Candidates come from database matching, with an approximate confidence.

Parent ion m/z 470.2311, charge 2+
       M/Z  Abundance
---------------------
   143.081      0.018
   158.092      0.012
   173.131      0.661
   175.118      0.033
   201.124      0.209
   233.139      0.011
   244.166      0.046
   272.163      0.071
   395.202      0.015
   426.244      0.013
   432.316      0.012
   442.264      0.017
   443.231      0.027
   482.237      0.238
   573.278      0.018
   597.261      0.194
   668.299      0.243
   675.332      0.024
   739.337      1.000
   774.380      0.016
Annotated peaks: y1 +R (175.12); y3 +YG (395.20); y4 +S (482.24); y5 +D (597.26); y6 +A (668.30); y7 +A (739.34); b2 +SI (201.12); b3 +A (272.16); y1-17 (158.09); a2 (173.13); a3 (244.17); internal AA (143.08)
Ranking:
1. SIAADSYGR [very high]
PTMs: none; Calculated mass: 938.4458 Da; Precursor mass error: +2.0 ppm; Intensity explained: 95%; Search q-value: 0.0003; Cleavage: one end was not made by the enzyme; Stretches of unproven order: S1-I2, Y7-G8

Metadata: Species of origin: Arabidopsis thaliana. The peptides come from proteins digested with trypsin.